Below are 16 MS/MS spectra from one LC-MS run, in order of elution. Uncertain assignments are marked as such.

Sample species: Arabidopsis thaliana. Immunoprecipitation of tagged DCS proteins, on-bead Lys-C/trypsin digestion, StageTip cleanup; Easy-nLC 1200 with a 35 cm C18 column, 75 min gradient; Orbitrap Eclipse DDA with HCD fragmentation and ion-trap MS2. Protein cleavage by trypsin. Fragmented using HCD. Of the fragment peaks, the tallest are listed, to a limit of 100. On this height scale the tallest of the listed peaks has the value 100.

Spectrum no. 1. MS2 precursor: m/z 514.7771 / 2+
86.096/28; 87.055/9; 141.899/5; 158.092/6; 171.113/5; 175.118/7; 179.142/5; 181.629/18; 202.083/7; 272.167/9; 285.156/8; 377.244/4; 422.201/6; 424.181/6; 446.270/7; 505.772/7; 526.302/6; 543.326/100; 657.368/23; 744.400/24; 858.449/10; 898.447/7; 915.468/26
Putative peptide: LGNSNPSALR
How sure: 0.99
Formula: C42H73N15O15
Theoretical neutral mass: 1027.5411 Da
Explained intensity: 87%
Bond coverage: 7 of 9
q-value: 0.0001
Residues whose order the peaks leave open: S7-L9
Identified fragments: 175.12 y1 | 446.27 y4 | 543.33 y5 | 272.17 y5(2+) | 657.37 y6 | 744.40 y7 | 858.45 y8 | 915.47 y9 | 171.11 b2 | 285.16 b3 | 158.09 y1-NH3 | 526.30 y5-NH3 | 898.45 y9-NH3 | 505.77 parent-H2O(2+) | 202.08 internal NS | 86.10 immonium L/I | 87.06 immonium N

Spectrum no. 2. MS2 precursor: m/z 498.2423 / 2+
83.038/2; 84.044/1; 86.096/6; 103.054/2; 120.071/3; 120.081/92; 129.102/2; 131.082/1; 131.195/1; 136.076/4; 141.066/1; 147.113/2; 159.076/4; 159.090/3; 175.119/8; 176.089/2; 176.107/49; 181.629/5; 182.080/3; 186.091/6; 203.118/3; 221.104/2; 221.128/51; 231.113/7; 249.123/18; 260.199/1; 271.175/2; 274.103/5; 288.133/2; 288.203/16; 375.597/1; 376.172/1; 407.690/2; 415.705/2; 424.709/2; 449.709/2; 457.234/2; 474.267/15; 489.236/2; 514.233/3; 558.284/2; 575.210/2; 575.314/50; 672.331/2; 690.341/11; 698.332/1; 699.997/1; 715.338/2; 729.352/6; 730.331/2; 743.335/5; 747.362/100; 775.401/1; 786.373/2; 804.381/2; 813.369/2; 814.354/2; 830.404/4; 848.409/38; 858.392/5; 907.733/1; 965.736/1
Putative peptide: FTGDTGEIR
How sure: 0.99
Formula: C42H66N12O16
Theoretical neutral mass: 994.4720 Da
Explained intensity: 78%
Bond coverage: 7 of 8
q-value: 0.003
Residues whose order the peaks leave open: G6-E7
Identified fragments: 175.12 y1 | 288.20 y2 | 474.27 y4 | 575.31 y5 | 690.34 y6 | 747.36 y7 | 848.41 y8 | 424.71 y8(2+) | 249.12 b2 | 271.18 y2-NH3 | 558.28 y5-NH3 | 672.33 y6-H2O | 729.35 y7-H2O | 730.33 y7-NH3 | 830.40 y8-H2O | 415.71 y8-H2O(2+) | 231.11 b2-H2O | 288.13 b3-H2O | 221.13 a2 | 489.24 parent-H2O(2+) | 131.08 internal TG-CO | 141.07 internal TG-H2O | 159.08 internal TG | 274.10 internal TGD | 84.04 immonium E-H2O | 86.10 immonium L/I | 120.08 immonium F

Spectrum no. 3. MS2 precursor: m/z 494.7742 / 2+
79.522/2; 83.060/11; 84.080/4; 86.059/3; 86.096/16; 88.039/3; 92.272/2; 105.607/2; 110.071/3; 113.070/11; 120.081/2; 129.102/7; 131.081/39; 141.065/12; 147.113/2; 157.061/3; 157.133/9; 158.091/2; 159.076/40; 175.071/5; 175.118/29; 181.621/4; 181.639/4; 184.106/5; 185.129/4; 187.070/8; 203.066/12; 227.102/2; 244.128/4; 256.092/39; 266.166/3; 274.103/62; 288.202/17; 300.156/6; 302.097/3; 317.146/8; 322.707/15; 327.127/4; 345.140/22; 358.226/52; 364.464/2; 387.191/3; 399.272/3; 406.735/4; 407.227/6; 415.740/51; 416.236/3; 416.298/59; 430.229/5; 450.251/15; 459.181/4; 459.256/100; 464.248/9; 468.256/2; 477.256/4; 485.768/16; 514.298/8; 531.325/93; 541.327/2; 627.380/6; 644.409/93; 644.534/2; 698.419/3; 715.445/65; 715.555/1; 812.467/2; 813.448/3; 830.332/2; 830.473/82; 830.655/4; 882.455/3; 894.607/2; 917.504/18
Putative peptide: ASDALDKLR
How sure: 0.50
Not ruled out: ASDALDKIR (0.50)
Identified fragments for the first candidate: 175.12 y1 | 288.20 y2 | 416.30 y3 | 531.33 y4 | 266.17 y4(2+) | 644.41 y5 | 322.71 y5(2+) | 715.45 y6 | 358.23 y6(2+) | 830.47 y7 | 415.74 y7(2+) | 917.50 y8 | 459.26 y8(2+) | 159.08 b2 | 274.10 b3 | 345.14 b4 | 158.09 y1-NH3 | 399.27 y3-NH3 | 514.30 y4-NH3 | 627.38 y5-NH3 | 698.42 y6-NH3 | 812.47 y7-H2O | 813.45 y7-NH3 | 406.74 y7-H2O(2+) | 407.23 y7-NH3(2+) | 450.25 y8-H2O(2+) | 141.07 b2-H2O | 256.09 b3-H2O | 327.13 b4-H2O | 131.08 a2 | 317.15 a4 | 485.77 parent-H2O(2+) | 157.13 internal AL-CO | 175.07 internal SD-CO | 185.13 internal AL | 187.07 internal DA | 203.07 internal SD | 244.13 internal DK | 300.16 internal DAL | 84.08 immonium K-NH3 | 86.10 immonium L/I | 88.04 immonium D

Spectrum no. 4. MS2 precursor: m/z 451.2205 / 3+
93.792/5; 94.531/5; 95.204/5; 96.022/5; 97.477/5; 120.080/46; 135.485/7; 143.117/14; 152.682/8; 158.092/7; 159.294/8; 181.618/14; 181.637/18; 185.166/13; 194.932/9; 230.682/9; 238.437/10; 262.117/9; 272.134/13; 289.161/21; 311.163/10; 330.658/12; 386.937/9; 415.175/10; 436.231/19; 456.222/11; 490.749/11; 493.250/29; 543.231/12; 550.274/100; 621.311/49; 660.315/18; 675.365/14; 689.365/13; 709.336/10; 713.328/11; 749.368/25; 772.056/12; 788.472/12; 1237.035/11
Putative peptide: VAGGGGGFGAAGGFGGR
How sure: 0.99
Formula: C58H86N20O18
Theoretical neutral mass: 1350.6429 Da
Explained intensity: 61%
Bond coverage: 8 of 16
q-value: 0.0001
Residues whose order the peaks leave open: V1-G7, G15-R17
Identified fragments: 289.16 y3 | 436.23 y4 | 493.25 y5 | 550.27 y6 | 621.31 y7 | 311.16 y7(2+) | 749.37 y9 | 456.22 b7 | 660.32 b9 | 158.09 y1-NH3 | 272.13 y3-NH3 | 713.33 b10-H2O | 143.12 a2 | 262.12 internal GGF | 120.08 immonium F

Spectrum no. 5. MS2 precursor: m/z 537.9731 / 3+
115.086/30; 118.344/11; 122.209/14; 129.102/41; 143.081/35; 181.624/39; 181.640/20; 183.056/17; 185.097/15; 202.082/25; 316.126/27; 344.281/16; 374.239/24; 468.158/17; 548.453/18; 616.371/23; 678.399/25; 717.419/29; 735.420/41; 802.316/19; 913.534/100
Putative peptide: AANSNLKPVTLELGGK
How sure: 0.90
Formula: C70H122N20O23
Theoretical neutral mass: 1610.8992 Da
Explained intensity: 68%
Bond coverage: 6 of 15
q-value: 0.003
Residues whose order the peaks leave open: S4-K7, P8-V9, L11-E12, L13-K16
Identified fragments: 374.24 y4 | 616.37 y6 | 717.42 y7 | 913.53 y9 | 678.40 y13(2+) | 735.42 y14(2+) | 143.08 b2 | 129.10 y1-H2O | 115.09 a2 | 202.08 internal NS | 316.13 internal NSN

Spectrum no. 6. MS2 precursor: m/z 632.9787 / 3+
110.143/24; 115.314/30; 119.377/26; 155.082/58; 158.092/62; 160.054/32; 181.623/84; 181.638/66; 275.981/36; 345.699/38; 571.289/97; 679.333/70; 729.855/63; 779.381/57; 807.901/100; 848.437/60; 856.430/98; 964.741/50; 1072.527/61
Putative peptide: NAPGVTADVSHMDTGAVVR
How sure: 0.90
Formula: C78H129N25O28S
Theoretical neutral mass: 1895.9160 Da
Explained intensity: 65%
Bond coverage: 7 of 18
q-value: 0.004
Residues whose order the peaks leave open: N1-A2, A7-V9, S10-H11, M12-R19
Identified fragments: 848.44 y8 | 1072.53 y10 | 679.33 y13(2+) | 729.86 y14(2+) | 779.38 y15(2+) | 807.90 y16(2+) | 856.43 y17(2+) | 571.29 y17(3+) | 158.09 a2 | 155.08 internal PG

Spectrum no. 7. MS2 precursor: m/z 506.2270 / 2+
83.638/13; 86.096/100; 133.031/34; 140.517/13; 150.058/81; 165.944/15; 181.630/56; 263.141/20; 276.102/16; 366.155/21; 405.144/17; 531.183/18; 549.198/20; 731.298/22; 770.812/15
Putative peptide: M[Oxidation]QEGSLSLM
How sure: 0.99
Formula: C40H70N10O16S2
Theoretical neutral mass: 1010.4413 Da
Explained intensity: 64%
Bond coverage: 5 of 8
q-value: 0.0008
Residues whose order the peaks leave open: M1-Q2, G4-S5, L6-S7
Identified fragments: 150.06 y1 | 263.14 y2 | 276.10 b2 | 405.14 b3 | 549.20 b5 | 531.18 b5-H2O | 731.30 b7-H2O | 86.10 immonium L/I

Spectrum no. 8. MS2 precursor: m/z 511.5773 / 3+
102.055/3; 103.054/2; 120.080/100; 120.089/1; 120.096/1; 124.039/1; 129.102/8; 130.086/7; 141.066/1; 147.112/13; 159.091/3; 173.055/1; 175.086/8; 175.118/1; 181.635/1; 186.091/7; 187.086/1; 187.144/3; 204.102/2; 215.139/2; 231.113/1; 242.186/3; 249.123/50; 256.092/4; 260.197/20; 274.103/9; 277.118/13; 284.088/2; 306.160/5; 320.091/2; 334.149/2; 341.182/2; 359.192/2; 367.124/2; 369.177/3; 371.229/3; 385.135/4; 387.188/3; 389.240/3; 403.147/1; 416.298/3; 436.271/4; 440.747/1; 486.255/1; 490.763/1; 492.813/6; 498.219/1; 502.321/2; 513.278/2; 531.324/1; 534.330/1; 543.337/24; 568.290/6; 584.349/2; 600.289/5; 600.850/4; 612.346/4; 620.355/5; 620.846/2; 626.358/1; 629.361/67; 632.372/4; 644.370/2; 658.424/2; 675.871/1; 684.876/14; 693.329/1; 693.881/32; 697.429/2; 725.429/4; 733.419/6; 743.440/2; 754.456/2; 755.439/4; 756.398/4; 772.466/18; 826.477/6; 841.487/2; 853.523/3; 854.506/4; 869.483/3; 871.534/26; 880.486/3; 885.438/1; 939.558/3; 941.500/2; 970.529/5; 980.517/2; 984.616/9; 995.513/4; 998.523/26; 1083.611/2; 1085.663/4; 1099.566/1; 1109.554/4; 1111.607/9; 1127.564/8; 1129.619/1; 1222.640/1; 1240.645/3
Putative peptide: FWGM[Oxidation]DFTTDKLR
How sure: 0.99
Formula: C70H101N17O20S
Theoretical neutral mass: 1531.7130 Da
Explained intensity: 21%
Bond coverage: 9 of 11
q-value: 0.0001
Residues whose order the peaks leave open: G3-M4, K10-L11
Identified fragments: 175.12 y1 | 416.30 y3 | 531.32 y4 | 632.37 y5 | 733.42 y6 | 880.49 y7 | 440.75 y7(2+) | 995.51 y8 | 600.29 y10(2+) | 693.33 y11(2+) | 568.29 y10-CH4SO(2+) | 306.16 a2 | 320.09 internal GM[Oxidation]D | 120.08 immonium F | 159.09 immonium W

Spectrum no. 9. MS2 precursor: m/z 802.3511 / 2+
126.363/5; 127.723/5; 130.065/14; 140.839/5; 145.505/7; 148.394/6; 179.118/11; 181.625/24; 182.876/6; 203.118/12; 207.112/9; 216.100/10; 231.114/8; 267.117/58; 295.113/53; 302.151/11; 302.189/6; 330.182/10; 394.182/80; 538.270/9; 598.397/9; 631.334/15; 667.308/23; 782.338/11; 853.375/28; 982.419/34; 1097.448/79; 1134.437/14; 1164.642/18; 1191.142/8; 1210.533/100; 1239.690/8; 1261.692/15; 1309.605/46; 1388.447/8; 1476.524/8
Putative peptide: M[Oxidation]FVLDEADEM[Dioxidation]LSR
How sure: 0.75
Identified fragments: 538.27 y4 | 667.31 y5 | 782.34 y6 | 853.38 y7 | 982.42 y8 | 1097.45 y9 | 1210.53 y10 | 1309.61 y11 | 295.11 b2 | 394.18 b3 | 231.11 b2-CH4SO | 330.18 b3-CH4SO | 267.12 a2

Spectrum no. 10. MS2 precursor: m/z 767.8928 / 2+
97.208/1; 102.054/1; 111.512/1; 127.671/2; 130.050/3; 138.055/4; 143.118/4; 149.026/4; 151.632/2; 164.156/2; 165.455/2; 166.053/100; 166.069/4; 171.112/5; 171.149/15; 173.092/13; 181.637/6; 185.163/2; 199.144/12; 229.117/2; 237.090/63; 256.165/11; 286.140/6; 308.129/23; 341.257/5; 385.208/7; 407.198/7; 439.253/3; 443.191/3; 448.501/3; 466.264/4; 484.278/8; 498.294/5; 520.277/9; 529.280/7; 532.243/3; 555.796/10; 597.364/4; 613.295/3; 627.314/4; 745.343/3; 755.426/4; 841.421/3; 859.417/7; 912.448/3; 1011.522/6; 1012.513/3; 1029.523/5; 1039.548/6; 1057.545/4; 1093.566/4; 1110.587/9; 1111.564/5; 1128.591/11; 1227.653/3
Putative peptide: VVGIDLGTTNSAVAAM[Oxidation]
How sure: 0.99
Formula: C64H111N17O24S
Theoretical neutral mass: 1533.7709 Da
Explained intensity: 73%
Bond coverage: 10 of 15
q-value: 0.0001
Residues whose order the peaks leave open: I4-D5, G7-T8, T9-S11
Identified fragments: 166.05 y1 | 237.09 y2 | 308.13 y3 | 407.20 y4 | 199.14 b2 | 256.17 b3 | 484.28 b5 | 597.36 b6 | 755.43 b8 | 1057.55 b11 | 1128.59 b12 | 1227.65 b13 | 102.05 y1-CH4SO | 173.09 y2-CH4SO | 466.26 b5-H2O | 1039.55 b11-H2O | 1110.59 b12-H2O | 1111.56 b12-NH3 | 171.15 a2 | 143.12 internal GI-CO | 171.11 internal GI | 229.12 internal ID | 286.14 internal GID | 385.21 internal VGID

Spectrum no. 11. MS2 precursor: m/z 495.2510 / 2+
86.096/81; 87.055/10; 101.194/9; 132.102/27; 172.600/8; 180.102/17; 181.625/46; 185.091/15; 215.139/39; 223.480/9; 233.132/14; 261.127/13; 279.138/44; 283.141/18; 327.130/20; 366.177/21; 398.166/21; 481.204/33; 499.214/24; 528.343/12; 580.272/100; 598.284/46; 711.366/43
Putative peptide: DPNATVIM[Oxidation]L
How sure: 0.99
Formula: C42H72N10O15S
Theoretical neutral mass: 988.4899 Da
Explained intensity: 81%
Bond coverage: 6 of 8
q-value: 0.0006
Residues whose order the peaks leave open: D1-N3
Identified fragments: 132.10 y1 | 279.14 y2 | 327.13 b3 | 398.17 b4 | 499.21 b5 | 598.28 b6 | 711.37 b7 | 215.14 y2-CH4SO | 261.13 y2-H2O | 528.34 y5-CH4SO | 481.20 b5-H2O | 580.27 b6-H2O | 185.09 a2 | 283.14 internal PNA | 86.10 immonium L/I | 87.06 immonium N

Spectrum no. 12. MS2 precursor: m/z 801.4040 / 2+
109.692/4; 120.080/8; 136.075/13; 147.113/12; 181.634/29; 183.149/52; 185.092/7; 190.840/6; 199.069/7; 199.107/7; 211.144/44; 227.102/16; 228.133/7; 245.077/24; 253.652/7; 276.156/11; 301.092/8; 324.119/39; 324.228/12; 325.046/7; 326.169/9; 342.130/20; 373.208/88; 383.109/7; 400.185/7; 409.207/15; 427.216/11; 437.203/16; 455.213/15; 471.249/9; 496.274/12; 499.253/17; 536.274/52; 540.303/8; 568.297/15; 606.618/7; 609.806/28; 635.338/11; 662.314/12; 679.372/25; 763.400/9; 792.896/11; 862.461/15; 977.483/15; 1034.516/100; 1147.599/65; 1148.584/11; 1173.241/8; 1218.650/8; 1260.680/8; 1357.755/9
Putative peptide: EDPLLGDVQVYPEK
How sure: 0.99
Formula: C72H112N16O25
Theoretical neutral mass: 1600.7985 Da
Explained intensity: 76%
Bond coverage: 11 of 13
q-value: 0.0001
Residues whose order the peaks leave open: E1-D2, G6-D7
Identified fragments: 147.11 y1 | 276.16 y2 | 373.21 y3 | 536.27 y4 | 635.34 y5 | 763.40 y6 | 862.46 y7 | 1034.52 y9 | 1147.60 y10 | 1260.68 y11 | 679.37 y12(2+) | 245.08 b2 | 342.13 b3 | 455.21 b4 | 568.30 b5 | 324.12 b3-H2O | 437.20 b4-H2O | 427.22 a4 | 540.30 a5 | 792.90 parent-NH3(2+) | 183.15 internal PL-CO | 199.11 internal PE-CO | 211.14 internal PL | 227.10 internal PE | 228.13 internal VQ | 324.23 internal PLL | 326.17 internal DPL | 400.19 internal GDVQ | 496.27 internal PLLGD | 136.08 immonium Y

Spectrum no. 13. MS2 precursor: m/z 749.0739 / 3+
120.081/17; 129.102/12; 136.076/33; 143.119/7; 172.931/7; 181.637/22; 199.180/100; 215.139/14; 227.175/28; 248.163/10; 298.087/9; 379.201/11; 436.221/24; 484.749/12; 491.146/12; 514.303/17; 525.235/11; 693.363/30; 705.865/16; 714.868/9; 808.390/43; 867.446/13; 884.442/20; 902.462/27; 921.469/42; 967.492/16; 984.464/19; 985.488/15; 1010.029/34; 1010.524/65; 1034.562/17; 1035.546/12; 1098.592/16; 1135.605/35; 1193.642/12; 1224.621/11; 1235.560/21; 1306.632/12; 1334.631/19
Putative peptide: IIPDKTNNTLTIIDSGIGMTK
How sure: 0.90
Formula: C97H169N25O33S
Theoretical neutral mass: 2244.2035 Da
Explained intensity: 56%
Bond coverage: 9 of 20
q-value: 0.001
Residues whose order the peaks leave open: P3-L10, S15-I17, T20-K21
Identified fragments: 248.16 y2 | 379.20 y3 | 436.22 y4 | 693.36 y7 | 808.39 y8 | 921.47 y9 | 1034.56 y10 | 1135.61 y11 | 1010.03 y19(2+) | 227.18 b2 | 129.10 y1-H2O | 1193.64 b11-H2O | 199.18 a2 | 215.14 internal TL | 1010.52 y19(2+)+i

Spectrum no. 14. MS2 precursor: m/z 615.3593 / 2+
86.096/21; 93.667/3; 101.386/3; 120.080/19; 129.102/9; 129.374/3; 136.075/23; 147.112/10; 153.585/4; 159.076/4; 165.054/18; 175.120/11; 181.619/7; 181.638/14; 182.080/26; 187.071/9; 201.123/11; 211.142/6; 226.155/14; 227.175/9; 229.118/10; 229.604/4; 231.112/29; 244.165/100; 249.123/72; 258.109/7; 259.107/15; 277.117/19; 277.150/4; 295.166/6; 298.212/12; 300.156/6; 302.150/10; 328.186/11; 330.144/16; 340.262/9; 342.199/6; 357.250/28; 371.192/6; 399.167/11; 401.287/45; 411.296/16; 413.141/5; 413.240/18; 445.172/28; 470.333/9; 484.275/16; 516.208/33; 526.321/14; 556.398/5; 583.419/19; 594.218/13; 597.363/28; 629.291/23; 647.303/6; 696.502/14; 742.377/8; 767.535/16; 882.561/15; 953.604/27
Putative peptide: EFADALLIIPK
How sure: 0.99
Formula: C59H96N12O16
Theoretical neutral mass: 1228.7067 Da
Explained intensity: 64%
Bond coverage: 9 of 10
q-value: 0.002
Residues whose order the peaks leave open: E1-F2
Identified fragments: 147.11 y1 | 244.17 y2 | 357.25 y3 | 470.33 y4 | 583.42 y5 | 696.50 y6 | 767.54 y7 | 882.56 y8 | 953.60 y9 | 277.12 b2 | 647.30 b6 | 129.10 y1-H2O | 226.16 y2-H2O | 259.11 b2-H2O | 330.14 b3-H2O | 445.17 b4-H2O | 516.21 b5-H2O | 629.29 b6-H2O | 742.38 b7-H2O | 249.12 a2 | 159.08 internal AD-CO | 187.07 internal AD | 211.14 internal IP | 227.18 internal LL | 258.11 internal ADA | 298.21 internal ALL | 300.16 internal DAL | 371.19 internal ADAL | 411.30 internal ALLI | 413.24 internal DALL | 86.10 immonium L/I | 120.08 immonium F

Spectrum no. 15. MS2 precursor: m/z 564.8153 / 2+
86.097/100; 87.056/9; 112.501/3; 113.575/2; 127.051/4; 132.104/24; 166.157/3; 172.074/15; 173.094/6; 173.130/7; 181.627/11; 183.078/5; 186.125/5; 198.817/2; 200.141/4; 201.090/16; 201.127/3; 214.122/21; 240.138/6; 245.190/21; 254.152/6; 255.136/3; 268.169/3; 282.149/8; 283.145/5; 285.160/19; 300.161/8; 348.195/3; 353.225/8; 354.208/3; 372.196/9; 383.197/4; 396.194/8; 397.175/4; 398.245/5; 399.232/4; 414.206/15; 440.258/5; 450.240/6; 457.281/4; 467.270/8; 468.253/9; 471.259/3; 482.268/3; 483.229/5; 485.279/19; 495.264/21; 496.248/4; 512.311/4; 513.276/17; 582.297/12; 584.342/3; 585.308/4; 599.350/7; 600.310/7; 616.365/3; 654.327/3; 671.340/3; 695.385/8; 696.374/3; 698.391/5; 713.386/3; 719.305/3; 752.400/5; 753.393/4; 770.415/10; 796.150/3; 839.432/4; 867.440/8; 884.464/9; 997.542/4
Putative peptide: EAVNVSLGNLL
How sure: 0.99
Formula: C49H85N13O17
Theoretical neutral mass: 1127.6186 Da
Explained intensity: 77%
Bond coverage: 9 of 10
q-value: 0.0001
Residues whose order the peaks leave open: E1-A2
Identified fragments: 132.10 y1 | 245.19 y2 | 616.37 y6 | 201.09 b2 | 300.16 b3 | 414.21 b4 | 513.28 b5 | 600.31 b6 | 713.39 b7 | 770.42 b8 | 884.46 b9 | 997.54 b10 | 398.25 y4-H2O | 399.23 y4-NH3 | 512.31 y5-NH3 | 599.35 y6-NH3 | 183.08 b2-H2O | 282.15 b3-H2O | 396.19 b4-H2O | 397.18 b4-NH3 | 495.26 b5-H2O | 496.25 b5-NH3 | 582.30 b6-H2O | 695.39 b7-H2O | 696.37 b7-NH3 | 752.40 b8-H2O | 753.39 b8-NH3 | 867.44 b9-NH3 | 173.09 a2 | 485.28 a5 | 172.07 internal GN | 173.13 internal SL-CO | 186.13 internal VN-CO | 201.13 internal SL | 214.12 internal VN | 285.16 internal AVN | 372.20 internal SLGN | 86.10 immonium L/I | 87.06 immonium N

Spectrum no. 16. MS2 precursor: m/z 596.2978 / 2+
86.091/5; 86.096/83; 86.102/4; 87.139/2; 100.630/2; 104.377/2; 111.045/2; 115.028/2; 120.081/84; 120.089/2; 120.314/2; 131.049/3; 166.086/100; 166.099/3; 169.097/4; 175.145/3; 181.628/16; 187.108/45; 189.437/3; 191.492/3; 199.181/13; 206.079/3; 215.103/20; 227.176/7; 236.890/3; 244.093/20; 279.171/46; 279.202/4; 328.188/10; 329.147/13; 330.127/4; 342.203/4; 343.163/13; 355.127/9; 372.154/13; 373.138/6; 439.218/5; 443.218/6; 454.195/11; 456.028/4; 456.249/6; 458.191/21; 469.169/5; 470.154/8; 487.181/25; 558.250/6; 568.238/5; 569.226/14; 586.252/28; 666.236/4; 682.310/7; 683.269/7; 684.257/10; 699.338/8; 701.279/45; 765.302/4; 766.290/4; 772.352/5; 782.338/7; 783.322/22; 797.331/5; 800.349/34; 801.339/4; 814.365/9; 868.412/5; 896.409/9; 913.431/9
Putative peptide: DVNEQDVLLF
How sure: 0.99
Formula: C53H82N12O19
Theoretical neutral mass: 1190.5819 Da
Explained intensity: 81%
Bond coverage: 8 of 9
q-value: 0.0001
Residues whose order the peaks leave open: D1-V2
Identified fragments: 166.09 y1 | 279.17 y2 | 215.10 b2 | 329.15 b3 | 458.19 b4 | 586.25 b5 | 701.28 b6 | 800.35 b7 | 913.43 b8 | 568.24 b5-H2O | 569.23 b5-NH3 | 683.27 b6-H2O | 684.26 b6-NH3 | 782.34 b7-H2O | 783.32 b7-NH3 | 896.41 b8-NH3 | 187.11 a2 | 772.35 a7 | 199.18 internal LL-CO | 227.18 internal LL | 244.09 internal NE | 328.19 internal DVL | 343.16 internal VNE | 355.13 internal EQD-H2O | 372.15 internal NEQ | 373.14 internal EQD | 456.25 internal QDVL | 487.18 internal NEQD | 86.10 immonium L/I | 120.08 immonium F